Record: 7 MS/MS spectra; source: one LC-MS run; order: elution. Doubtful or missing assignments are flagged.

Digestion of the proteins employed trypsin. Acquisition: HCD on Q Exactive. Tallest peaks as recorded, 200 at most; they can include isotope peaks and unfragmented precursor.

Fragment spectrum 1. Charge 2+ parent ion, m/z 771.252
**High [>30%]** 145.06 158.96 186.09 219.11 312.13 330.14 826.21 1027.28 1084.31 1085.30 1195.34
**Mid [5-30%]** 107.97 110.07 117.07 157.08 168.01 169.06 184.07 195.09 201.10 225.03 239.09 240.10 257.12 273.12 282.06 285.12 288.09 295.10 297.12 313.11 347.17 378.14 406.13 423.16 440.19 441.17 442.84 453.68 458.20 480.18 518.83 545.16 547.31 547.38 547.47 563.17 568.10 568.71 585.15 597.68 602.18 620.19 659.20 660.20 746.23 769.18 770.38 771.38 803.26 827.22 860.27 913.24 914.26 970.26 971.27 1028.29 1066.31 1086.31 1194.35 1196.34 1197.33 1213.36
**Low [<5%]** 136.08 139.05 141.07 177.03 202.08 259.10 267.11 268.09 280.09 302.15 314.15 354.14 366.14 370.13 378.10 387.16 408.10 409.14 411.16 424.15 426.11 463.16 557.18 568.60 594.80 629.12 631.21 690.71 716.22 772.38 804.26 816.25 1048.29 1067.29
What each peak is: 110.07 H immonium, 117.07 a2, 145.06 b2, 168.01 y1, 184.07 b3-H2O, 186.09 int(GQ), 195.09 int(GH), 202.08 b3, 225.03 y2, 257.12 int(QQ), 259.10 int(GGGS), 273.12 int(SGQ), 282.06 y3, 302.15 a4, 312.13 b4-H2O, 313.11 b4-NH3, 314.15 int(GQQ), 330.14 b4, 408.10 y5-H2O, 426.11 y5, 440.19 b5-H2O, 441.17 b5-NH3, 458.20 b5, 545.16 y6-H2O, 563.17 y6, 597.68 y14-H2O++, 602.18 y7-H2O, 620.19 y7, 690.71 y16-NH3++, 769.18 y8, 826.21 y9, 913.24 y10, 970.26 y11, 1027.28 y12, 1066.31 y13-H2O, 1084.31 y13, 1085.30 y13 isotope, 1086.31 y13 2nd isotope, 1194.35 y14-H2O, 1195.34 y14-NH3, 1196.34 y14-NH3 isotope
Assignment: GSGQQGGGSGC[+45.9877]GHGSGGC[+45.9877]
Match probability: 90%

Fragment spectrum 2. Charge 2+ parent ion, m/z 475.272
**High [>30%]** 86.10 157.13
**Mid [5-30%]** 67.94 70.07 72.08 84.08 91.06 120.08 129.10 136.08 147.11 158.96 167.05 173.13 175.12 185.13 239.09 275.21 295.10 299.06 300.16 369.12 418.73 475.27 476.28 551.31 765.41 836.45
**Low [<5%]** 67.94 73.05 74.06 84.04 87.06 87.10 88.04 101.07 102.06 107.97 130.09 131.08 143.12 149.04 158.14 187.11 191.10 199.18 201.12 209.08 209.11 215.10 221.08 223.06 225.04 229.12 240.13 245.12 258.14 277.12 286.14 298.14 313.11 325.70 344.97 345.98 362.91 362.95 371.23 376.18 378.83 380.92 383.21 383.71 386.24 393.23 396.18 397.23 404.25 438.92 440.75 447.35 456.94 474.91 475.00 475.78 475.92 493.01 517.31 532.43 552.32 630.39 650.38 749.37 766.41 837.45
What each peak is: 72.08 V immonium, 84.04 E-H2O immonium, 84.08 K-NH3 immonium, 86.10 L/I immonium, 87.10 L/I immonium isotope, 88.04 D immonium, 102.06 E immonium, 120.08 F immonium, 129.10 y1-H2O, 130.09 y1-NH3, 147.11 y1, 157.13 a2, 158.14 a2 isotope, 185.13 b2, 187.11 int(DV-CO), 215.10 int(DV), 240.13 int(EK-H2O), 258.14 int(EK), 275.21 y2, 277.12 int(FE), 286.14 int(ADV), 300.16 b3, 325.70 y5++, 376.18 int(VFE), 383.21 y6++, 383.71 y6++ isotope, 386.24 y3-H2O, 404.25 y3, 418.73 y7++, 475.27 prec++, 551.31 y4, 552.32 y4 isotope, 650.38 y5, 765.41 y6, 766.41 y6 isotope, 836.45 y7, 837.45 y7 isotope
Assignment: LADVFEKK
Match probability: 99%
Order taken from the database: none

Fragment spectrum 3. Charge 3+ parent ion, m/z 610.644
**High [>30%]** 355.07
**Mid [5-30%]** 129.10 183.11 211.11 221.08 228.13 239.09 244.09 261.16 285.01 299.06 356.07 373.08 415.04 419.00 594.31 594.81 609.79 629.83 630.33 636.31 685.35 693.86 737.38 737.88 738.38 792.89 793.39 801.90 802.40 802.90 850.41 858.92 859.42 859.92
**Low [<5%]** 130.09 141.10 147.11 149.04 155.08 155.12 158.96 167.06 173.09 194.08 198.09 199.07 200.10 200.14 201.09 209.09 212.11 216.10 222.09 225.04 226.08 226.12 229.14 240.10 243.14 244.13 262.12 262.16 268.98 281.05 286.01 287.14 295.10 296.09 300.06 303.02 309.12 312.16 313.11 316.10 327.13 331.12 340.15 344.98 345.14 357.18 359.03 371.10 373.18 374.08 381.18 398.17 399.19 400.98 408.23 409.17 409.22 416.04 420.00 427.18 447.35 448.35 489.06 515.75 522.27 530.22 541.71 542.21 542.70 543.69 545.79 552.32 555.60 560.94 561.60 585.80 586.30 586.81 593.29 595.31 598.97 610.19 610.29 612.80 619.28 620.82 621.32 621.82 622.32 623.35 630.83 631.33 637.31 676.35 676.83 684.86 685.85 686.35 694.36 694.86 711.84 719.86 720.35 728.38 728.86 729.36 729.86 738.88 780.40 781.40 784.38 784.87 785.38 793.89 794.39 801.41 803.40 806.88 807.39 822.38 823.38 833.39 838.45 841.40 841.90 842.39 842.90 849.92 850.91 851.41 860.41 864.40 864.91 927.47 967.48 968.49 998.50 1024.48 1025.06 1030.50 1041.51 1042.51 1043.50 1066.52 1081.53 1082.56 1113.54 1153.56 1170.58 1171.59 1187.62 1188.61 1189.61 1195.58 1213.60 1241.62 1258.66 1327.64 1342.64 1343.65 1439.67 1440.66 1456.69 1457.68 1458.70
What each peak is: nothing assigned
Assignment: unidentified

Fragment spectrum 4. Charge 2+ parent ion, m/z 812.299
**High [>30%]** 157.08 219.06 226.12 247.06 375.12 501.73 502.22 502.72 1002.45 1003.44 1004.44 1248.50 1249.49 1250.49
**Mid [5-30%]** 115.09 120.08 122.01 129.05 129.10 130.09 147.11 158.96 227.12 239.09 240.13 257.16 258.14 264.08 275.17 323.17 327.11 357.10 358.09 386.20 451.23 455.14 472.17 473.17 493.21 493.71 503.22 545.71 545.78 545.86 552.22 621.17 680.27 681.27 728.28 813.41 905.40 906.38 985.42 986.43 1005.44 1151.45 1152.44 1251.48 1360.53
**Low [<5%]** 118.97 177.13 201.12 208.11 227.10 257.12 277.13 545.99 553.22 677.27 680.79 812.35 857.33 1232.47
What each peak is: 122.01 a1, 129.10 y1-H2O, 130.09 y1-NH3, 147.11 y1, 219.06 a2, 226.12 int(PQ), 227.12 int(PQ) isotope, 247.06 b2, 257.12 int(QQ), 257.16 y2-H2O, 258.14 y2-NH3, 275.17 y2, 323.17 int(PQP), 357.10 b3-H2O, 358.09 b3-NH3, 375.12 b3, 386.20 y3-NH3, 455.14 b4-NH3, 472.17 b4, 493.71 y8-NH3++, 502.22 y8++, 502.72 y8++ isotope, 503.22 y8++ 2nd isotope, 552.22 y4, 553.22 y4 isotope, 621.17 b5, 906.38 y7, 1003.44 y8, 1004.44 y8 isotope, 1005.44 y8 2nd isotope, 1232.47 y10-NH3, 1249.49 y10, 1250.49 y10 isotope, 1251.48 y10 2nd isotope, 1360.53 y11-NH3
Assignment: C[+45.9877]PQPC[+45.9877]PPQQ[+0.9840]C[+45.9877]QQK
Match probability: 40%
Could also be: C[+45.9877]PQPC[+45.9877]PPQ[+0.9840]QC[+45.9877]QQK (40%)
The fragments leave the site open.

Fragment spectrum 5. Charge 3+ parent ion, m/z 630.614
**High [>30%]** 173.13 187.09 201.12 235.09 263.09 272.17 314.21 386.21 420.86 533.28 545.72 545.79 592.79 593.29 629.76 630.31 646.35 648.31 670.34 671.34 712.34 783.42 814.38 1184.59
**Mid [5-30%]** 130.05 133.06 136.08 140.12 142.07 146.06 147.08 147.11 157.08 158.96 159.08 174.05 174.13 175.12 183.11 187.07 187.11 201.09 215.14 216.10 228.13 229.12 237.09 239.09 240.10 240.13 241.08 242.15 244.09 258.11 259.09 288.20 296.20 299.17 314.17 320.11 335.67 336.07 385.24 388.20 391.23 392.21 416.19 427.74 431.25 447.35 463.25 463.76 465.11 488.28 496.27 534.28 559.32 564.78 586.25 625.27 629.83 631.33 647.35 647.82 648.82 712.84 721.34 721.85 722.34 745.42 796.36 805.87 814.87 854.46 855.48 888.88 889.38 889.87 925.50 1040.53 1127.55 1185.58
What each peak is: 159.08 int(GE-CO), 175.12 y1, 187.07 int(GE), 235.09 a2, 240.10 int(EQ-H2O), 241.08 int(EE-H2O), 258.11 int(EQ), 259.09 int(EE), 263.09 b2, 272.17 y2, 320.11 b3, 335.67 y5++, 336.07 int(C[+45.9877]GE), 386.21 y3, 392.21 y6++, 427.74 y7++, 463.25 y8++, 463.76 y8++ isotope, 465.11 int(C[+45.9877]GEE), 533.28 y4, 534.28 y4 isotope, 592.79 y11++, 593.29 y11++ isotope, 647.82 y12-H2O++, 648.31 y12-NH3++, 648.82 y12-NH3++ isotope, 670.34 y5, 671.34 y5 isotope, 712.34 y13-H2O++, 712.84 y13-H2O++ isotope, 721.34 y13++, 721.85 y13++ isotope, 783.42 y6, 805.87 y15-NH3++, 814.38 y15++, 814.87 y15++ isotope, 854.46 y7, 888.88 y16++, 889.38 y16++ isotope, 925.50 y8, 1040.53 y9, 1127.55 y10, 1184.59 y11, 1185.58 y11 isotope
Assignment: LC[+45.9877]GEEQGSDAALHFNPR
Match probability: 90%

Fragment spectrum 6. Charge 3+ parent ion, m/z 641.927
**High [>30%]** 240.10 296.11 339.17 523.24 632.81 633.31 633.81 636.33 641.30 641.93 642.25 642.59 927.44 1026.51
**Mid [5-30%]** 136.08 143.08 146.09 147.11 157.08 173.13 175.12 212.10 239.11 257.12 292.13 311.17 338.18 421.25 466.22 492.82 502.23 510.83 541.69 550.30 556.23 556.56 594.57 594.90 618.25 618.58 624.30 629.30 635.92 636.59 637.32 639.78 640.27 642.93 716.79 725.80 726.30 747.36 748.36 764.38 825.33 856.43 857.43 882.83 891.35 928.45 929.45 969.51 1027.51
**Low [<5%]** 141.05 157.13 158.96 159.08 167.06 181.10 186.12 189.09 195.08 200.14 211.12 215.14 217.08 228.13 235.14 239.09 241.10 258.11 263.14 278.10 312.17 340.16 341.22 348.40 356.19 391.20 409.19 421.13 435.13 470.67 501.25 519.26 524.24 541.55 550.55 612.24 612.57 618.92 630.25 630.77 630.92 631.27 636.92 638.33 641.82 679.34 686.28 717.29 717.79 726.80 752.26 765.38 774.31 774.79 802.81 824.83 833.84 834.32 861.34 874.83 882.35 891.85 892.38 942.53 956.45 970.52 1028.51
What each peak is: 136.08 Y immonium, 143.08 b2, 175.12 y1, 240.10 b3-H2O, 241.10 b3-H2O isotope, 258.11 b3, 421.25 y3, 519.26 y8-H2O++, 550.30 y4, 556.23 y14+++, 556.56 y14+++ isotope, 594.57 y15+++, 594.90 y15+++ isotope, 618.25 y16+++, 618.58 y16+++ isotope, 618.92 y16+++ 2nd isotope, 635.92 prec-H2O+++, 641.93 prec+++, 679.34 y5, 716.79 y12-H2O++, 717.29 y12-H2O++ isotope, 717.79 y12-H2O++ 2nd isotope, 725.80 y12++, 726.30 y12++ isotope, 726.80 y12++ 2nd isotope, 774.31 y13-H2O++, 774.79 y13-NH3++, 824.83 y14-H2O++, 825.33 y14-NH3++, 833.84 y14++, 882.35 y15-H2O++, 882.83 y15-NH3++, 891.35 y15++, 891.85 y15++ isotope, 956.45 y7
Assignment: AADTDGDGQVNYEEFVR with a calcium ion in place of two protons (+37.947 Da) (unlocalised)
Match probability: 90%

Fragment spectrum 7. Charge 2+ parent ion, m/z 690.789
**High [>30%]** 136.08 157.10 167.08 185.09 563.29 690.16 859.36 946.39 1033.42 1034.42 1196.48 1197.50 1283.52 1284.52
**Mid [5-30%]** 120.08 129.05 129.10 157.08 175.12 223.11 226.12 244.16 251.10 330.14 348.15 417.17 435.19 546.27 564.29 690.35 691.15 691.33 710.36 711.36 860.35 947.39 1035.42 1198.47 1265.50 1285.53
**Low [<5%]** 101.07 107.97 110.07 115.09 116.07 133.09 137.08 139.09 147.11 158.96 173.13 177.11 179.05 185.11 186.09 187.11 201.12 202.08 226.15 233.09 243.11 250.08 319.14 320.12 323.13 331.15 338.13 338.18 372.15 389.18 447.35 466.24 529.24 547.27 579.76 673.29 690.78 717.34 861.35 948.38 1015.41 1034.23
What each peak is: 101.07 Q immonium, 120.08 F immonium, 136.08 Y immonium, 137.08 Y immonium isotope, 157.10 a2, 167.08 b2-H2O, 175.12 y1, 185.09 b2, 186.09 b2 isotope, 223.11 int(SY-CO), 226.12 int(PQ), 233.09 int(SY-H2O), 251.10 int(SY), 320.12 int(SYS-H2O), 330.14 b3-H2O, 331.15 b3-H2O isotope, 338.13 int(SYS), 338.18 y2, 348.15 b3, 389.18 int(PQY), 417.17 b4-H2O, 435.19 b4, 466.24 y3, 546.27 y4-NH3, 547.27 y4-NH3 isotope, 563.29 y4, 564.29 y4 isotope, 710.36 y5, 859.36 y6, 860.35 y6 isotope, 861.35 y6 2nd isotope, 946.39 y7, 947.39 y7 isotope, 1015.41 y8-H2O, 1033.42 y8, 1034.42 y8 isotope, 1035.42 y8 2nd isotope, 1196.48 y9, 1197.50 y9 isotope, 1265.50 y10-H2O, 1283.52 y10, 1284.52 y10 isotope, 1285.53 y10 2nd isotope
Assignment: PSYSSC[+45.9877]FPQYR
Match probability: 90%